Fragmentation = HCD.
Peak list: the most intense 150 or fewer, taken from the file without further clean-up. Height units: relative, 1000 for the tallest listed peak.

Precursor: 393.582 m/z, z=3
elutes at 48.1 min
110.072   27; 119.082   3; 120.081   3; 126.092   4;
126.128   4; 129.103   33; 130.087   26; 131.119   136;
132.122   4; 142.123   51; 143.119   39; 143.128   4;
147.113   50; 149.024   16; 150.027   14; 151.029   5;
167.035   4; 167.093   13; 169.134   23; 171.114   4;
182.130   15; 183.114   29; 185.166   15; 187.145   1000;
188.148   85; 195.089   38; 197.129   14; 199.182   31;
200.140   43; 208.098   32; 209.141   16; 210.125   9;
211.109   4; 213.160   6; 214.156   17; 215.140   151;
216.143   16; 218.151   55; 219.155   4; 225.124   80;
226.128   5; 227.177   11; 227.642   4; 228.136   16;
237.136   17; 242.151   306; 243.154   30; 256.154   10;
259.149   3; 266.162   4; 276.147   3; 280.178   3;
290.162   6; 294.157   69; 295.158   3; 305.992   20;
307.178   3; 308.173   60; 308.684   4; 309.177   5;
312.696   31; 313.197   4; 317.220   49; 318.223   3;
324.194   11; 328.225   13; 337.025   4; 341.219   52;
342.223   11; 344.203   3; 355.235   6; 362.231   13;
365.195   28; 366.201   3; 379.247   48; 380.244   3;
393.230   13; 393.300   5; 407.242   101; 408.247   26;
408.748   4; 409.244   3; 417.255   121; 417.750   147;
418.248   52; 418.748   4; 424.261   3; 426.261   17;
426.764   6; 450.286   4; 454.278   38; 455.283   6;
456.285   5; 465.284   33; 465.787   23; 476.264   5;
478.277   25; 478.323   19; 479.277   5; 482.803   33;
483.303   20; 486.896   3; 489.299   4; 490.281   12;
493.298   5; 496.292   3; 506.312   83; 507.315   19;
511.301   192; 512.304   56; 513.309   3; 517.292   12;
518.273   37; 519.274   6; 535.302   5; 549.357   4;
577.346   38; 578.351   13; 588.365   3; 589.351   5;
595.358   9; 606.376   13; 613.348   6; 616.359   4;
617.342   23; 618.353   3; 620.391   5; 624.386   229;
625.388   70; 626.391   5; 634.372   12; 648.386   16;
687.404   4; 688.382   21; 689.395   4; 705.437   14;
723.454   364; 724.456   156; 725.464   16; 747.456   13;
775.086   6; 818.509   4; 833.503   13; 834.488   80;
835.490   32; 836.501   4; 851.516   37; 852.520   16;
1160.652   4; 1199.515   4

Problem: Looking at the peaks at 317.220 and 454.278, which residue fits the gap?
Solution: The interval measures 137.058 and matches histidine (H), residue mass 137.059.

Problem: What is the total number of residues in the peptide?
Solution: 11 amino acid residues.

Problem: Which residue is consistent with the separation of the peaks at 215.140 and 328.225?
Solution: A gap of 113.085 fits leucine or isoleucine (L/I), residue mass 113.084.

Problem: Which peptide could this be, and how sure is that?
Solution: TILQVLGHVAK
Confidence: confident, 99%

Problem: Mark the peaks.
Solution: 187.145 a(2)+, 723.454 y(7)+, 242.151 internal LQ, 624.386 y(6)+, 511.301 y(5)+, 724.456 y(7)+ 13C, 215.140 b(2)+, 417.750 y(8)-NH3++, 407.242 internal VLGH, 188.148 a(2)+ 13C, 834.488 y(8)-NH3+, 625.388 y(6)+ 13C, 294.157 internal GHV, 308.173 internal LGH, 512.304 y(5)+ 13C, 218.151 y(2)+, 341.219 internal LQV, 418.248 y(8)-NH3++ 13C, 147.113 y(1)+, 317.220 y(3)+, 200.140 y(2)-H2O+, 143.119 internal LG-CO, 454.278 y(4)+, 195.089 internal GH, 851.516 y(8)+, 129.103 y(1)-H2O+, 482.803 y(9)++, 835.490 y(8)-NH3+ 13C, 312.696 y(6)++, 199.182 internal IL-CO, 243.154 internal LQ 13C, 365.195 internal GHVA, 110.072 immonium H, 130.087 y(1)-NH3+, 408.247 internal VLGH 13C, 483.303 y(9)++ 13C, 214.156 internal LQ-CO, 237.136 internal HV, 426.261 y(8)++, 209.141 internal HV-CO, 852.520 y(8)+ 13C, 228.136 internal QV, 216.143 b(2)+ 13C, 725.464 y(7)+ 13C2, 185.166 internal VL-CO, 197.129 b(2)-H2O+, 167.093 internal GH-CO, 362.231 y(7)++, 328.225 b(3)+, 227.177 internal IL, 342.223 internal LQV 13C, 256.154 y(5)++, 455.283 y(4)+ 13C, 213.160 internal VL, 355.235 internal ILQ, 426.764 y(8)++ 13C, 309.177 internal LGH 13C, 626.391 y(6)+ 13C2, 313.197 y(6)++ 13C, 418.748 y(8)-NH3++ 13C2, 227.642 y(4)++, 219.155 y(2)+ 13C, 171.114 internal LG, 366.201 internal GHVA 13C, 295.158 internal GHV 13C, 318.223 y(3)+ 13C, 513.309 y(5)+ 13C2